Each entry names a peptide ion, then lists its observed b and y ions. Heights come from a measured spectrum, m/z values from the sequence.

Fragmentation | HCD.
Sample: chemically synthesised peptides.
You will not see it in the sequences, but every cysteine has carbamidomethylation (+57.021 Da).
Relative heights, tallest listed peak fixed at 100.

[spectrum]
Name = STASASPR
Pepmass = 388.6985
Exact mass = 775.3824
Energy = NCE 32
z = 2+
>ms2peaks
{175.119, 19} y1+,{189.087, 20} b2+,{272.172, 10} y2+,{359.204, 15} y3+,{430.241, 25} y4+,{517.273, 73} y5+
{588.310, 100} y6+

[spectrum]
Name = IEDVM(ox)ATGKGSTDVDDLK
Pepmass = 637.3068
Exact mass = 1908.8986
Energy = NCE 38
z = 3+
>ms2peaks
{147.113, 73} y1+,{243.134, 49} b2+,{260.197, 100} y2+,{358.161, 39} b3+,{375.224, 40} y3+,{490.251, 27} y4+
{539.275, 5} y10++,{567.786, 9} y11++,{589.319, 36} y5+,{618.309, 10} y12++,{653.828, 5} y13++,{704.346, 16} y6+
{710.835, 3} b14++,{727.346, 12} y14++,{805.394, 16} y7+,{834.393, 5} y16++,{892.426, 12} y8+,{949.447, 72} y9+
{1077.542, 10} y10+,{1134.564, 29} y11+,{1235.611, 22} y12+,{1306.649, 15} y13+

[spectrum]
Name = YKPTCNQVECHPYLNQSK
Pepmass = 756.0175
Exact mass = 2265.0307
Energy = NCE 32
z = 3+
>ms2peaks
{147.113, 21} y1+,{234.145, 13} y2+,{292.166, 37} b2+,{362.203, 6} y3+,{425.227, 10} y7++,{476.246, 23} y4+
{493.756, 7} y8++,{573.772, 7} y9++,{589.330, 14} y5+,{687.827, 9} y11++,{752.394, 14} y6+,{808.878, 11} y13++
{849.446, 79} y7+,{888.893, 13} y14++,{939.417, 22} y15++,{987.943, 100} y16++,{1146.536, 12} y9+,{1275.579, 19} y10+
{1374.647, 10} y11+

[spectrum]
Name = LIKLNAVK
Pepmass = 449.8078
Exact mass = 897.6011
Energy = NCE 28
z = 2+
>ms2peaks
{147.113, 16} y1+,{227.175, 14} b2+,{246.181, 2} y2+,{317.218, 2} y3+,{336.724, 23} y6++,{355.270, 1} b3+
{393.266, 18} y7++,{431.261, 10} y4+,{468.354, 2} b4+,{544.345, 31} y5+,{653.434, 9} b6+,{672.440, 100} y6+
{752.503, 5} b7+,{785.524, 16} y7+

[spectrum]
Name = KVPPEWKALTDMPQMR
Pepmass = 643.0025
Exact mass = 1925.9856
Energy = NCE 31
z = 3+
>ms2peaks
{175.119, 7} y1+,{228.171, 14} b2+,{266.139, 9} y4++,{306.159, 1} y2+,{325.223, 1} b3+,{331.659, 2} y5++
{434.218, 2} y3+,{531.271, 40} y4+,{595.805, 2} y10++,{662.311, 30} y5+,{688.844, 5} y11++,{737.398, 1} b6+
{753.366, 2} y12++,{777.338, 15} y6+,{801.892, 25} y13++,{850.418, 100} y14++,{878.386, 17} y7+,{899.953, 2} y15++
{991.470, 8} y8+,{1062.507, 11} y9+,{1190.602, 3} y10+,{1376.681, 1} y11+

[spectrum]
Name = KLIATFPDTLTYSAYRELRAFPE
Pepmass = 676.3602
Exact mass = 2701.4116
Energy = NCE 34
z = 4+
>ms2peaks
{148.060, 5} y1+,{242.186, 3} b2+,{245.113, 15} y2+,{355.270, 6} b3+,{426.307, 4} b4+,{494.279, 3} b9++
{527.355, 15} b5+,{590.809, 2} y9++,{606.312, 1} y15+++,{626.328, 6} y10++,{669.844, 23} y11++,{674.424, 28} b6+
{677.006, 14} y17+++,{732.404, 3} y6+,{751.375, 40} y12++,{801.899, 100} y13++,{858.441, 23} y14++,{861.446, 1} y7+
{886.503, 6} b8+,{908.965, 26} y15++,{966.479, 21} y16++,{987.551, 7} b9+,{1015.005, 14} y17++,{1100.635, 1} b10+

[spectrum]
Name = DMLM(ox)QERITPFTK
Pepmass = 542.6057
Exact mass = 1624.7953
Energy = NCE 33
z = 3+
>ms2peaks
{147.113, 24} y1+,{247.075, 33} b2+,{248.160, 34} y2+,{360.159, 6} b3+,{395.229, 3} y3+,{431.761, 4} y7++
{492.282, 32} y4+,{496.282, 7} y8++,{560.311, 27} y9++,{593.329, 14} y5+,{633.829, 70} y10++,{690.371, 100} y11++
{706.413, 4} y6+,{755.891, 2} y12++,{1119.616, 4} y9+